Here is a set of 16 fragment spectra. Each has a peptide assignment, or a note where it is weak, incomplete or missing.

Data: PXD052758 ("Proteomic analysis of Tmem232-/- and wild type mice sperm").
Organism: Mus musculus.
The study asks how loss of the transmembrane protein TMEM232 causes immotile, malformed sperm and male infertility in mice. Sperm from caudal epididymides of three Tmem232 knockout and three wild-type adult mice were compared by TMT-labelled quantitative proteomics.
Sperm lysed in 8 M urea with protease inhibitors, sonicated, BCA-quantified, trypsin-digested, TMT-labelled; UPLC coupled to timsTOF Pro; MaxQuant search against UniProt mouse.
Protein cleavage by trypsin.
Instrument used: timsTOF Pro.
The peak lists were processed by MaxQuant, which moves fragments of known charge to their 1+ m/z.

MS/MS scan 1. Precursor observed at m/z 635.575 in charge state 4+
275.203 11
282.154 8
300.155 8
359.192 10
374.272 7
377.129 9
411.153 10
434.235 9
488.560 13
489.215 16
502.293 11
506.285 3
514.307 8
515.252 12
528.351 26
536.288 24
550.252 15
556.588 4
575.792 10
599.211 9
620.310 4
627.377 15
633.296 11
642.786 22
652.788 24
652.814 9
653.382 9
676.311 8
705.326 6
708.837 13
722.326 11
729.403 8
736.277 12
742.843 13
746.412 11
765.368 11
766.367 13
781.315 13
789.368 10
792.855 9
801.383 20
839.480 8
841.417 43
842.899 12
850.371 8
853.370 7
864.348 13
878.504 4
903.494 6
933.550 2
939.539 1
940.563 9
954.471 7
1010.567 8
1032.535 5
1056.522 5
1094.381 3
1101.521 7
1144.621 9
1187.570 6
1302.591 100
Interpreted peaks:
mz,ion
275.203,y2 +KK
374.272,y3 +V
528.351,y5 +GP
939.539,y8 +TFY
1010.567,y9 +A
841.417,b7
515.252,b9^2 +MG
1187.570,b11 +SA
1302.591,b12 +D
765.368,b14^2 +LN
954.471,b8-H2O
550.252,b10-NH3^2
642.786,b12-H2O^2
842.899,b16-NH3^2
300.155,internal-ADL
Ranked matches:
#1 [Gln->pyro-Glu]-QLTLQHHMGSADLNATFYGPVKK - 0.90

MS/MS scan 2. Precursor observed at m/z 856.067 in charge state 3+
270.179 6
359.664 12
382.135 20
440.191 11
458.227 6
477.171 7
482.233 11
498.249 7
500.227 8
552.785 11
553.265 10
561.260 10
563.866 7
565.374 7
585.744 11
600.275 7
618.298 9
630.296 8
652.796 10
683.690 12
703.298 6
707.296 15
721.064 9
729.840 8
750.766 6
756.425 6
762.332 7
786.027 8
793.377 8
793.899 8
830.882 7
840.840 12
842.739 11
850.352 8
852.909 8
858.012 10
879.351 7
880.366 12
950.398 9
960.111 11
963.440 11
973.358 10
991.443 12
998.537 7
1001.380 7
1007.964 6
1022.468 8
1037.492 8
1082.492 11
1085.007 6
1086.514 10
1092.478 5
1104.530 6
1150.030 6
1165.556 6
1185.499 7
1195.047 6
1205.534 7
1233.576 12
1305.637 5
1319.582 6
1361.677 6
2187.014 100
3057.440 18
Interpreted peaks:
mz,ion
850.352,y7
963.440,y8 +L
1092.478,y9 +E
1205.534,y10 +L
707.296,b5
991.443,b8 +GNL
1104.530,b9 +L
1233.576,b10 +E
703.298,y6-H2O
1086.514,b9-H2O
793.377,b14-H2O^2
2187.014,b19-NH3
Ranked matches:
#1 REEYEGNLLEAGLELENDEDTK - 0.90

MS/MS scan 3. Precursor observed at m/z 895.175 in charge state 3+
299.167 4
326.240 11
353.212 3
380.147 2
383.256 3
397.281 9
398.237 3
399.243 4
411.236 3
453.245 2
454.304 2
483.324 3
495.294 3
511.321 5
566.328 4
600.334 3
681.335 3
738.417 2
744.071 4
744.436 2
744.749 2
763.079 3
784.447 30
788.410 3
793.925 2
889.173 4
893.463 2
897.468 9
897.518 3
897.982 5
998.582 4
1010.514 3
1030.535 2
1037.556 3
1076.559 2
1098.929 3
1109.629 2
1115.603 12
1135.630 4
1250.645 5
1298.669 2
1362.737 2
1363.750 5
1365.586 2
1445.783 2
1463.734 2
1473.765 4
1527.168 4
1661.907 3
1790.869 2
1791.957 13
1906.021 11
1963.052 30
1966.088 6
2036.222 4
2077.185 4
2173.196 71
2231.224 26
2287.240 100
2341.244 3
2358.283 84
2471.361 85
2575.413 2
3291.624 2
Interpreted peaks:
mz,ion
784.447,y6
897.518,y7 +I
998.582,y8 +T
1135.630,y9 +H
1250.645,y10 +D
1363.750,y11 +L
1661.907,y14 +QAV
1906.021,y16 +IM
1963.052,y17 +G
2173.196,y19 +PL
1115.603,y20^2 +G
2287.240,y21 +G
2358.283,y22 +A
2471.361,y23 +L
326.240,b3 +LVL
397.281,b4 +A
454.304,b5 +G
511.321,b6 +G
1445.783,y12-NH3
2341.244,y22-NH3
889.173,p-H2O^3
Ranked matches:
#1 LVLAGGPLGIMQAVLDHTIPYLHVR - 0.99

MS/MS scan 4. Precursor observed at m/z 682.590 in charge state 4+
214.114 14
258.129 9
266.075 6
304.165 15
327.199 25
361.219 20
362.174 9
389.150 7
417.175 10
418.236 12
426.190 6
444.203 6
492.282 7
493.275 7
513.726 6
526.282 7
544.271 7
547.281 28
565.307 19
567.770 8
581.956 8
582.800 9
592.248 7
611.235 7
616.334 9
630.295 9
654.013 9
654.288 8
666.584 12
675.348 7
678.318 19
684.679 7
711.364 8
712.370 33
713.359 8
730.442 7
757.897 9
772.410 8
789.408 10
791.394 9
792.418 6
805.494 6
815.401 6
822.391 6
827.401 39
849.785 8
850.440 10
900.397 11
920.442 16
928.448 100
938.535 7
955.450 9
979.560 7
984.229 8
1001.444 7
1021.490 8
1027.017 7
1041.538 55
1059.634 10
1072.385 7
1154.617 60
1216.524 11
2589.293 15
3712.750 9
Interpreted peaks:
mz,ion
361.219,y3 +SVR
547.281,y5 +AD
678.318,y6 +M
791.394,y7 +I
920.442,y8 +E
1021.490,y9 +T
789.408,y20^3
362.174,b3 +M[Oxidation]LT
772.410,b13^2
Ranked matches:
#1 M[Oxidation]LTPAFHYDILKPYTEIMADSVR - 0.90

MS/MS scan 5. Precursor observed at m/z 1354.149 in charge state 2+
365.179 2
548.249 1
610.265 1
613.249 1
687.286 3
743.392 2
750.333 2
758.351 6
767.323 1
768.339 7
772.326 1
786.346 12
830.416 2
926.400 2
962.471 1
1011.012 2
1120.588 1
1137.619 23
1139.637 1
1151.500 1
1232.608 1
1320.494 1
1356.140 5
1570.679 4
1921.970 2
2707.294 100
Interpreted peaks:
mz,ion
743.392,y6
830.416,y7 +S
1137.619,y10 +PPL
1921.970,y17
1011.012,y18^2 +V
687.286,b6
786.346,b7 +V
1570.679,b14
1120.588,y10-NH3
768.339,b7-H2O
758.351,a7
2707.294,p
613.249,internal-PEEQE
Ranked matches:
#1 GTSFMYVPEEQEATPPLSPEQEIK - 0.60
#2 other - 0.40

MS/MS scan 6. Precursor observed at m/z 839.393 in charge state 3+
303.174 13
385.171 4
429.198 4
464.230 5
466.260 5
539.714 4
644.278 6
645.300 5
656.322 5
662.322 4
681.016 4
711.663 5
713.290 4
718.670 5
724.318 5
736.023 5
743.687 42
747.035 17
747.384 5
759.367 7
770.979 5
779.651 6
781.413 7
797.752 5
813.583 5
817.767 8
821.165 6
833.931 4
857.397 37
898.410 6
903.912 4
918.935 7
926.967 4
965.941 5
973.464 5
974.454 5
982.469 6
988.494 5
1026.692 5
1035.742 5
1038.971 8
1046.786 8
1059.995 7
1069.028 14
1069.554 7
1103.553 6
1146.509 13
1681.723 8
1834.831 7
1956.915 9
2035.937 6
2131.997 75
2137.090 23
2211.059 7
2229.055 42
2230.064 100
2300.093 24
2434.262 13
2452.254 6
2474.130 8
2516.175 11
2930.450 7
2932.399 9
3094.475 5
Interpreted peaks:
mz,ion
303.174,y2 +QR
1834.831,y17
974.454,y18^2 +L
2131.997,y20 +PS
2229.055,y21 +P
743.687,y21^3
2300.093,y22 +A
385.171,b4
781.413,b8
965.941,y18-NH3^2
2211.059,y21-H2O
2516.175,p
2230.064,y21 isotope
Ranked matches:
#1 SEAPPSLVSFAVSSEGTEHGEDQR - 0.90

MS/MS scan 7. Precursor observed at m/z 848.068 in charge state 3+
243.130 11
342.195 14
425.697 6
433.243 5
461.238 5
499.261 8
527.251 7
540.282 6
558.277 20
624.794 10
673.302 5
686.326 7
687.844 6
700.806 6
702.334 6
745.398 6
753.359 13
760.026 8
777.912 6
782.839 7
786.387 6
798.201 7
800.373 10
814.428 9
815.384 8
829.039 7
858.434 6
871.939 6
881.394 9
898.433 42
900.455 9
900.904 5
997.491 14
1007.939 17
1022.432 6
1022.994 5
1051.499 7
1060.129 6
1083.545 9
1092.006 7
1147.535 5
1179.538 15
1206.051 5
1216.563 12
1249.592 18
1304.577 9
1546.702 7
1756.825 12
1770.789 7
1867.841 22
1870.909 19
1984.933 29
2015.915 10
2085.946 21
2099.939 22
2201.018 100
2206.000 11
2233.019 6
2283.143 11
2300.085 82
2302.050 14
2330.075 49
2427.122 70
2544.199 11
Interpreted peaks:
mz,ion
898.433,y7
997.491,y8 +V
499.261,y8^2
700.806,y11^2 +C[Carbamidomethyl]NE
1756.825,y14 +EKV
1984.933,y16 +DL
2099.939,y17 +D
2201.018,y18 +T
2300.085,y19 +V
243.130,b2 +LE
558.277,b5 +VTD
673.302,b6 +D
786.387,b7 +L
2233.019,b19
881.394,y7-NH3
1092.006,y18-H2O^2
1206.051,y20-H2O^2
Ranked matches:
#1 LEVTDDLEKVC[Carbamidomethyl]NEVVDTC[Carbamidomethyl]LYK - 0.99

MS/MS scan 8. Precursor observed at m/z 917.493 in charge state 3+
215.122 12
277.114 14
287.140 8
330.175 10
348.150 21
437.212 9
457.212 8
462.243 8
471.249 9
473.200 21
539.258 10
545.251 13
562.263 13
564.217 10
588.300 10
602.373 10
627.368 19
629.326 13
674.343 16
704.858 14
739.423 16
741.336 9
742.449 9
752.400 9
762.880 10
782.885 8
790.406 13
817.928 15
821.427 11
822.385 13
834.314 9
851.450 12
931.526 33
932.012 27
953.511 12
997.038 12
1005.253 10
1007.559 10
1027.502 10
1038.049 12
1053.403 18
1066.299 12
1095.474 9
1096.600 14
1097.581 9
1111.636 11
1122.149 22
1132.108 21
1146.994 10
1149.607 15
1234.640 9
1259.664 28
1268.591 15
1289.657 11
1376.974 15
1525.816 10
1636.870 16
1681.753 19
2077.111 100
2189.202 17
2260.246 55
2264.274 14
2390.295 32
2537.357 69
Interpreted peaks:
mz,ion
602.373,y5
739.423,y6 +H
1149.607,y9 +HC[Carbamidomethyl]L
704.858,y12^2 +TAS
817.928,y14^2 +IL
2077.111,y18
2390.295,y21 +EAL
2537.357,y22 +F
674.343,b6
1289.657,y11-H2O
752.400,y13-H2O^2
473.200,b4-NH3
Ranked matches:
#1 NVFEALSELIILTASHC[Carbamidomethyl]LHGKEIR - 0.90

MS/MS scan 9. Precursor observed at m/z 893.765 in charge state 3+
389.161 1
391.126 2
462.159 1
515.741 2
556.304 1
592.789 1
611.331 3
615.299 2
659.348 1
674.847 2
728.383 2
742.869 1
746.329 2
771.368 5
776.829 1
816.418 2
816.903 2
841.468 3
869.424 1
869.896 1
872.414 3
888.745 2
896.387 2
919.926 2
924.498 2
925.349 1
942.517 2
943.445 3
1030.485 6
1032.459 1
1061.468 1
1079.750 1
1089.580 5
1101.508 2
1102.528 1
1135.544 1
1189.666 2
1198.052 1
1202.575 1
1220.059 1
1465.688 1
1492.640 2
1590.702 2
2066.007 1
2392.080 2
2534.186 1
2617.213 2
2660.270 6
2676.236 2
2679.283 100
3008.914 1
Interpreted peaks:
mz,ion
611.331,y5
771.368,y6 +C[Carbamidomethyl]
872.414,y7 +T
943.445,y8 +A
1030.485,y9 +S
515.741,y9^2
1101.508,y10 +A
1202.575,y11 +T
746.329,y13^2 +C[Carbamidomethyl]E
1590.702,y14 +V
919.926,y16^2 +TF
615.299,b5
728.383,b6 +L
841.468,b7 +I
942.517,b8 +T
1089.580,b9 +F
674.847,b11^2 +VC[Carbamidomethyl]
592.789,y11-H2O^2
2534.186,y22-NH3
924.498,b8-H2O
816.418,b14-H2O^2
816.903,b14-NH3^2
2679.283,p
391.126,internal-C[Carbamidomethyl]ET
Ranked matches:
#1 KIEDELITFVC[Carbamidomethyl]ETASATC[Carbamidomethyl]PMVHK - 0.99

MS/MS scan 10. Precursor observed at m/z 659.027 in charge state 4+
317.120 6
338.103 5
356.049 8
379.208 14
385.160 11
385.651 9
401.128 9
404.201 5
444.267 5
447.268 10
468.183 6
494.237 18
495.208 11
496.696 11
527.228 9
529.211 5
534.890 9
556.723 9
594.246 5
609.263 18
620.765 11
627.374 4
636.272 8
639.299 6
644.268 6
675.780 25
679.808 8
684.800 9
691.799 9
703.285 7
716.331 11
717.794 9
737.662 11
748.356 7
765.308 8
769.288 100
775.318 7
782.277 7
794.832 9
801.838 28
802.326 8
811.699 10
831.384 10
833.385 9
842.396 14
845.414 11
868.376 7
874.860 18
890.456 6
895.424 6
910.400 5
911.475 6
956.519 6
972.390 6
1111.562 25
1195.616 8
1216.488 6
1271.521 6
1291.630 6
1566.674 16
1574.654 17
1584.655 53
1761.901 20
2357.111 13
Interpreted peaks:
mz,ion
379.208,y3 +GFR
494.237,y4 +D
609.263,y5 +D
769.288,y6 +C[Carbamidomethyl]
868.376,y7 +V
972.390,b9
684.800,b13^2
801.838,b15^2 +FS
534.890,b15^3
675.780,b13-H2O^2
1584.655,b15-H2O
Ranked matches:
#1 DSIESSSHEHGTTFSYVC[Carbamidomethyl]DDGFR - 0.90

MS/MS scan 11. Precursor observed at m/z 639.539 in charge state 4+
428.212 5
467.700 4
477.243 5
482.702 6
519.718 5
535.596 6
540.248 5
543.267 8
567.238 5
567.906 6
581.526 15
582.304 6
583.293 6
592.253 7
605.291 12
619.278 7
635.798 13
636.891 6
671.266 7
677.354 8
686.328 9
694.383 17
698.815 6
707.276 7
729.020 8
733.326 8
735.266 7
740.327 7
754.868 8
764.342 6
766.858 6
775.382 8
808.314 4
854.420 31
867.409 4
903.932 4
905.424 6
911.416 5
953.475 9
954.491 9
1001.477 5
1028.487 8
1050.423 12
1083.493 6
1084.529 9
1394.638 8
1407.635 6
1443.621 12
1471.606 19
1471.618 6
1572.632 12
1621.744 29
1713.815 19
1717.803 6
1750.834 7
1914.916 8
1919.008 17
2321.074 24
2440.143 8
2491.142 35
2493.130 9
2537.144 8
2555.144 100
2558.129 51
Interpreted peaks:
mz,ion
694.383,y5
854.420,y6 +C[Carbamidomethyl]
953.475,y7 +V
477.243,y7^2
1084.529,y8 +M
1621.744,y13
2321.074,y19
735.266,b6
467.700,b8^2 +AK
1471.618,b13
567.906,b15^3 +MV
677.354,y5-NH3
1083.493,y18-H2O^2
707.276,a6
1443.621,a13
2555.144,p
Ranked matches:
#1 SM[Oxidation]HEFSAKDIDGHMVC[Carbamidomethyl]LDKYR - 0.90

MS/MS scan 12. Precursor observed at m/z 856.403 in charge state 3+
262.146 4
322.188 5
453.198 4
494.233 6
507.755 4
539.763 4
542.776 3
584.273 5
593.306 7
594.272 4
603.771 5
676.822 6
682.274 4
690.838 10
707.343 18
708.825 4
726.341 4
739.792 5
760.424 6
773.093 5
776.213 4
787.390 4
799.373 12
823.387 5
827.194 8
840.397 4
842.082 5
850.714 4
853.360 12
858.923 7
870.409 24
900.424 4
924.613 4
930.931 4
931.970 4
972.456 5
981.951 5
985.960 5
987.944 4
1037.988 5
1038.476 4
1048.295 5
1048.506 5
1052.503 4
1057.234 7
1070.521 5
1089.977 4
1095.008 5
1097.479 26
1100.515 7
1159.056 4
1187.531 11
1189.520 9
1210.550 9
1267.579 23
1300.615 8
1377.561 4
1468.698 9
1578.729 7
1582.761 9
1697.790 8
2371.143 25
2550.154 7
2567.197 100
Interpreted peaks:
mz,ion
322.188,y2 +FR
494.233,y4 +GD
593.306,y5 +V
707.343,y6 +N
870.409,y7 +Y
1100.515,y9 +ET
1187.531,y10 +S
594.272,y10^2
1300.615,y11 +I
853.360,b7
1097.479,b9 +PF
1210.550,b10 +L
1267.579,b11 +G
690.838,b12^2 +I
1697.790,b15 +SET
930.931,b16^2 +Y
987.944,b17^2 +N
1578.729,b14-H2O
840.397,b15-H2O^2
850.714,p-NH3^3
2567.197,p
Ranked matches:
#1 NHTSEHFPFLGISETYNVGDFR - 0.99

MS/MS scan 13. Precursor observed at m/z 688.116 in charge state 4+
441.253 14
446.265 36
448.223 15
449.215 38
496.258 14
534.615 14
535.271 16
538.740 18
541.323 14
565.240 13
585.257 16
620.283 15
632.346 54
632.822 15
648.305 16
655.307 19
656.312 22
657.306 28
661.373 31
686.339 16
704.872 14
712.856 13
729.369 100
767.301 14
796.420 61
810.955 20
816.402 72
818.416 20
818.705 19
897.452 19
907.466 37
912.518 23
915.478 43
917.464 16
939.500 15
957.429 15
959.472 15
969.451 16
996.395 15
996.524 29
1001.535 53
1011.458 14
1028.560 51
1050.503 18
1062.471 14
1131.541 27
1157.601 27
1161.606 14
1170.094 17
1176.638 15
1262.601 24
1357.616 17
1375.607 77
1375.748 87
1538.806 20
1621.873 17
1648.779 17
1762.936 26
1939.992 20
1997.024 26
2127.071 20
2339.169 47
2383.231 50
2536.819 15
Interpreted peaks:
mz,ion
729.369,y6
816.402,y7 +S
915.478,y8 +V
1028.560,y9 +L
1157.601,y10 +E
1939.992,y17
1997.024,y18 +G
2339.169,y22
1170.094,y22^2
897.452,y8-H2O
655.307,internal-PAENDK
Ranked matches:
#1 LAILGGVEGKPAENDKELVSPC[Carbamidomethyl]LSPR - 0.90

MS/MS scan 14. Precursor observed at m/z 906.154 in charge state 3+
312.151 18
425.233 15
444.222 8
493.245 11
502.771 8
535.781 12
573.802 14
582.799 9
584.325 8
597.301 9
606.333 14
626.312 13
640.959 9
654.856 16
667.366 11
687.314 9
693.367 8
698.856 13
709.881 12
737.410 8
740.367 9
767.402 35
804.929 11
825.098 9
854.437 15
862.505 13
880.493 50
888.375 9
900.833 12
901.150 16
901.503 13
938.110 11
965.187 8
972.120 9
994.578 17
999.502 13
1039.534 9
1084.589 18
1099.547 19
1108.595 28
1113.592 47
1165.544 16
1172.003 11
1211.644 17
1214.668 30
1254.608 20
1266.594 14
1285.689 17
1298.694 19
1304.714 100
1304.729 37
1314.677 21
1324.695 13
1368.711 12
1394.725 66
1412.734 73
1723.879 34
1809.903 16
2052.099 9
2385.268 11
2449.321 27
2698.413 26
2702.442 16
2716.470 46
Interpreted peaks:
mz,ion
767.402,y6
880.493,y7 +L
1108.595,y9 +DI
1304.729,y11 +PV
709.881,y12^2 +N
999.502,b8
1211.644,b10 +IV
606.333,b10^2
1298.694,b11 +S
1412.734,b12 +N
804.929,b14^2 +PV
1723.879,b15 +D
1285.689,b22^2
2449.321,y21-NH3
1394.725,b12-H2O
Ranked matches:
#1 YSPHC[Carbamidomethyl]KLLIVSNPVDILTYVAWK - 0.90

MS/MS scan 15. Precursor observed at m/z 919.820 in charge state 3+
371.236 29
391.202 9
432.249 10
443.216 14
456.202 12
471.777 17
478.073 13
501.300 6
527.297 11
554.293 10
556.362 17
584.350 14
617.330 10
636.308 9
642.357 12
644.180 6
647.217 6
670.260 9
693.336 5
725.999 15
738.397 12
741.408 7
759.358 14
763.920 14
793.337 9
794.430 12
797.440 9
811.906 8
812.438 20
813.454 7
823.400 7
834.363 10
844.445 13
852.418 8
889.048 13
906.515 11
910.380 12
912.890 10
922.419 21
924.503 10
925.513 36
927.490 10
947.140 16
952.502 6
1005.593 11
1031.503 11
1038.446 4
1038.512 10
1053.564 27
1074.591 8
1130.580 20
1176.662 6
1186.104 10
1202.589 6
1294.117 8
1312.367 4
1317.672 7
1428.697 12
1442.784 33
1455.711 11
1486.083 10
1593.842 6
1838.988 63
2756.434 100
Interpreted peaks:
mz,ion
371.236,y3 +PVR
556.362,y5 +GK
813.454,y7 +EQ
1202.589,y10 +C[Carbamidomethyl]TQ
741.408,b7
812.438,b8 +A
925.513,b9 +L
1053.564,b10 +Q
527.297,b10^2
1442.784,b13 +IFE
924.503,y8-NH3
794.430,b8-H2O
554.293,internal-PGSALQ
Ranked matches:
#1 FRPVPGSALQIFELC[Carbamidomethyl]TQEQGKPVR - 0.90

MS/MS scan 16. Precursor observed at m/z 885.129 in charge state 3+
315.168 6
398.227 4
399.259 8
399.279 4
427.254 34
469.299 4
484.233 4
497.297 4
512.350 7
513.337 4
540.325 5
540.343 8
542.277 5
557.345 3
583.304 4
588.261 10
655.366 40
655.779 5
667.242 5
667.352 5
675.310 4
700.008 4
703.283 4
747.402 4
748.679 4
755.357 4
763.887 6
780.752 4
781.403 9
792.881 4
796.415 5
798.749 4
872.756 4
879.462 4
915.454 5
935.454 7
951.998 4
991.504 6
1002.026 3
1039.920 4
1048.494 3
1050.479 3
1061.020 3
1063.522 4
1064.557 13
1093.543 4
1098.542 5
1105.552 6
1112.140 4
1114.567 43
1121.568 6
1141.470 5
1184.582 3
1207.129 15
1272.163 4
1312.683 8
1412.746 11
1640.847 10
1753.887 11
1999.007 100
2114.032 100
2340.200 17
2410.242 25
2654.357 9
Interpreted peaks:
mz,ion
1064.557,y9
583.304,y10^2 +T
1312.683,y11 +F
763.887,y13^2 +DV
1999.007,y17
2114.032,y18 +D
2340.200,y20 +LI
427.254,b4
540.343,b5 +I
655.366,b6 +D
991.504,y17-NH3^2
1048.494,y18-H2O^2
1105.552,y19-NH3^2
1061.020,b19-NH3^2
399.259,a4
879.462,p-NH3^3
315.168,internal-LNS
Ranked matches:
#1 LEALIDPFDLDVFTPHLNSNLNR - 0.90